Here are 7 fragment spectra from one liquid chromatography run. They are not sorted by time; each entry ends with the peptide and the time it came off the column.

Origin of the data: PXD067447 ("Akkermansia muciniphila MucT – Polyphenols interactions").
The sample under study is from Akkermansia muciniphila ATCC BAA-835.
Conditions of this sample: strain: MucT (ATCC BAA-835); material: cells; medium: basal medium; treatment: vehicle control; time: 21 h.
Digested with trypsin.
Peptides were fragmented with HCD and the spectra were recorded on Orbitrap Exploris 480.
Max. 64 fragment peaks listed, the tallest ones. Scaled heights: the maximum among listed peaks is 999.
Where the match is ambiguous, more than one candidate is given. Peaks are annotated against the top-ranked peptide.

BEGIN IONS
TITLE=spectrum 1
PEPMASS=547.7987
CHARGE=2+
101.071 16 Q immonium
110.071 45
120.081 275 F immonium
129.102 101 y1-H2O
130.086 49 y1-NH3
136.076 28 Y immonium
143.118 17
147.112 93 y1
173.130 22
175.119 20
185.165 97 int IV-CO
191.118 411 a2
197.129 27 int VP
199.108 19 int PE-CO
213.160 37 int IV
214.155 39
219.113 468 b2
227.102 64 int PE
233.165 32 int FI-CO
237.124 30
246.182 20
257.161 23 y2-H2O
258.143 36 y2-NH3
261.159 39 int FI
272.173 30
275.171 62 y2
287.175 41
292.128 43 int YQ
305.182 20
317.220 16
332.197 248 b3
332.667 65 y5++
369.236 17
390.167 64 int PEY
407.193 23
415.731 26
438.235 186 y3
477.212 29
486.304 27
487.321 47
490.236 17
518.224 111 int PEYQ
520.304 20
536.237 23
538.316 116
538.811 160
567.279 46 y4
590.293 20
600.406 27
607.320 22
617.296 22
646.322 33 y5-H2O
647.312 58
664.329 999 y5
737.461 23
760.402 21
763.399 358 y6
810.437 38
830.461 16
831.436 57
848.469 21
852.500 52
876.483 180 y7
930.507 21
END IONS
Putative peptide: AFIVPEYQK (99%)
Recorded at 26.2 min

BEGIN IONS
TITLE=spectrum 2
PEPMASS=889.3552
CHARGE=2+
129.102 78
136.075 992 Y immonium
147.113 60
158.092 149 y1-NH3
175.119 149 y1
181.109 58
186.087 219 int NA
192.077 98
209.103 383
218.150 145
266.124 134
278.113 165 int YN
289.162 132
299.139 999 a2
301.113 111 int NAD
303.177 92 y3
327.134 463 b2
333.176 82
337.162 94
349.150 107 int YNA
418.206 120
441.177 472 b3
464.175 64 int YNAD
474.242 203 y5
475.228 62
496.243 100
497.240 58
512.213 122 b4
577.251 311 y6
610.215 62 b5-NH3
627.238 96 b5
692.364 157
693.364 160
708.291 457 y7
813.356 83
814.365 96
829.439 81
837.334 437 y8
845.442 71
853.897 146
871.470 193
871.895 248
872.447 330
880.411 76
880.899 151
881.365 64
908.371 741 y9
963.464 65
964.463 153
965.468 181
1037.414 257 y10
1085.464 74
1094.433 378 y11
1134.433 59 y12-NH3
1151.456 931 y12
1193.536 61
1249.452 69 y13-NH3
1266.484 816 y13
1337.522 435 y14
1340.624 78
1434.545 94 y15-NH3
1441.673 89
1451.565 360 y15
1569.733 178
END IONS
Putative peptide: YYNADGGEAEMCGNGAR (90%)
Recorded at 18.6 min

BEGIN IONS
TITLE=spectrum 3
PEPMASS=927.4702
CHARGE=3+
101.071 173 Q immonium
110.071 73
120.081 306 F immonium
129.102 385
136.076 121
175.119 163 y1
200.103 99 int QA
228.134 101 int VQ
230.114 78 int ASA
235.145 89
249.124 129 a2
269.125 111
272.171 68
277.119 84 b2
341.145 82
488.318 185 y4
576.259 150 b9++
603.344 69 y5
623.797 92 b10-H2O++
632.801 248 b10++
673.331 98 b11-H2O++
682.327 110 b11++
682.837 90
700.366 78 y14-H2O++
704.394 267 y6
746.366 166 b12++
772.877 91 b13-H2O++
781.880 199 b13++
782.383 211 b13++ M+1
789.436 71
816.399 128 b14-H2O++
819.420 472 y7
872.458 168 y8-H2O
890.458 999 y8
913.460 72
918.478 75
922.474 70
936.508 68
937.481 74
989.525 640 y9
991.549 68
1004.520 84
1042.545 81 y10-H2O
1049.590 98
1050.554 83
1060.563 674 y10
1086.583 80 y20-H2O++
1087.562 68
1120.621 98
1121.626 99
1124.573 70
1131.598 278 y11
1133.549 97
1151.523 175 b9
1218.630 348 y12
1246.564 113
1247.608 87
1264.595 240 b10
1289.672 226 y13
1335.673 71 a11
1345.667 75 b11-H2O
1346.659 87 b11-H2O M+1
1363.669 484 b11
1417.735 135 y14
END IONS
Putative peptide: EFAENFRQELVQASAAVADTDSIIR (99%)
Recorded at 46.9 min

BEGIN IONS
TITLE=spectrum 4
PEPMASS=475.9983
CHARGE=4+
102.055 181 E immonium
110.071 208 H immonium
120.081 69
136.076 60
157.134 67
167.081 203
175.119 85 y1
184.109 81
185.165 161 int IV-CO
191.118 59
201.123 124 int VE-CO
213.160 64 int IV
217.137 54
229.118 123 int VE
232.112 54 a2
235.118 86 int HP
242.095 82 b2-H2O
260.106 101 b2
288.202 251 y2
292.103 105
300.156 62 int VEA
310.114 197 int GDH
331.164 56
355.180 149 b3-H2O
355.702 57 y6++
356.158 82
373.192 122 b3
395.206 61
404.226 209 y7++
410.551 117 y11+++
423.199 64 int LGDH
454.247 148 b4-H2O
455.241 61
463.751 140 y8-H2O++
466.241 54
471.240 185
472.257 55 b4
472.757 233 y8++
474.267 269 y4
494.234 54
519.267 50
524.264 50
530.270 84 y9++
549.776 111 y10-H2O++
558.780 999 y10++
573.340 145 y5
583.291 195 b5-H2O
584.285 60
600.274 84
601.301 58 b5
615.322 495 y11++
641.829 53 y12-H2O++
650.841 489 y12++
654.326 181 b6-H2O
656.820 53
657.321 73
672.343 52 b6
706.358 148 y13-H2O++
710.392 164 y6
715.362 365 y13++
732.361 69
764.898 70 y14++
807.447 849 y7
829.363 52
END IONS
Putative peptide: QMIVEALGDHPHVGEIR (99%)
Recorded at 26.3 min

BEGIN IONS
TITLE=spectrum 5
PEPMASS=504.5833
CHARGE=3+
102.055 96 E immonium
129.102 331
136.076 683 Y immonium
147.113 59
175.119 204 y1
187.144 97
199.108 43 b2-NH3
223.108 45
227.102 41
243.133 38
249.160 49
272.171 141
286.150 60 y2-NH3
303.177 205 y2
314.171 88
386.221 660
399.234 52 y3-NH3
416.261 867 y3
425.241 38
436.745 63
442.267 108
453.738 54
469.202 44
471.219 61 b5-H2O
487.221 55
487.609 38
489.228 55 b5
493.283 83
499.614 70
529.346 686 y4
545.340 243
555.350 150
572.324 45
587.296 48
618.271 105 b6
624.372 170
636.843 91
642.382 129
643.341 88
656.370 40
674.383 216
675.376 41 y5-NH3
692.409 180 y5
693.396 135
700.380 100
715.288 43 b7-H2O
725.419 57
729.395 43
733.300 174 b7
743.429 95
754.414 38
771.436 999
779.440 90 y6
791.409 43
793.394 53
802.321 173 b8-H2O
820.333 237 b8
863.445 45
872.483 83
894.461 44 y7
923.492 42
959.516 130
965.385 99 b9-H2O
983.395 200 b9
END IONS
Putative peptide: KSDGTEDSYILQR (99%)
Probably co-isolated: KLEALSTPELREK, charge 3, m/z 505.29; its peaks: y1 147.113, b4 442.267, y4 545.340, b5 555.350, b6 642.382, y5 674.383, b7 743.429, y6 771.436, y7 872.483, y8 959.516
Recorded at 17.8 min

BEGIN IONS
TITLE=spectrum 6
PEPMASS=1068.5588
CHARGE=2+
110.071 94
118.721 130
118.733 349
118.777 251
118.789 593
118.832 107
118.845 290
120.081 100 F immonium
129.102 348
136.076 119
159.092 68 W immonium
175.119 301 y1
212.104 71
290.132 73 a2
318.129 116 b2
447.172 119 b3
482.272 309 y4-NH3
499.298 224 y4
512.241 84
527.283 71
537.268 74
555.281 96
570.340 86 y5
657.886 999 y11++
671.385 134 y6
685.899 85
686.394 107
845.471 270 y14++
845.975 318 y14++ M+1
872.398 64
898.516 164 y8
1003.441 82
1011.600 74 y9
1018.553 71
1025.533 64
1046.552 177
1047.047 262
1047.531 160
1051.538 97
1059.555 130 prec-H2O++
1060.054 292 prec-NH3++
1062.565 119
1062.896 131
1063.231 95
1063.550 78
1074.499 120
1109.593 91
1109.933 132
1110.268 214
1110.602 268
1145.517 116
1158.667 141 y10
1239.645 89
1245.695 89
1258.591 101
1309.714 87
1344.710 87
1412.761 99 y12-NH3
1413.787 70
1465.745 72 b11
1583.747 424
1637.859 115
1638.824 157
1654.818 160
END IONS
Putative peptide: MWEFLDRFINITAPNIR (99%)
Recorded at 51.9 min

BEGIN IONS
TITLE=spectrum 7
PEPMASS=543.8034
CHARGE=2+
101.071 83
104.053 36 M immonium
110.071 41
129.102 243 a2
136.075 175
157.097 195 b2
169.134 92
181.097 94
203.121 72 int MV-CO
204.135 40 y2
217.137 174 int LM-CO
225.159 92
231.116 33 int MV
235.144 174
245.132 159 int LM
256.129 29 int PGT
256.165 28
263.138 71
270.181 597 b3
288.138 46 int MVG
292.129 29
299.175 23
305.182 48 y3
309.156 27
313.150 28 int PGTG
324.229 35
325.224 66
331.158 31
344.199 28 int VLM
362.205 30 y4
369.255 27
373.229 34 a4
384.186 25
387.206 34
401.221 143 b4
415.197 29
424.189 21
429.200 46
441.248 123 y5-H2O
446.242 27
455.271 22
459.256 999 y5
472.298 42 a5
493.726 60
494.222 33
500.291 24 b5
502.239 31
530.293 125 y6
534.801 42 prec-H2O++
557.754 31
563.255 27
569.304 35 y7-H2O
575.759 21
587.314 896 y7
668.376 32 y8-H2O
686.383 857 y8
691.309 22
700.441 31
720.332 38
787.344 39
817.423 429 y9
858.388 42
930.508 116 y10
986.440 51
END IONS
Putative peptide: GVLMVGAPGTGK (99%)
Recorded at 22.3 min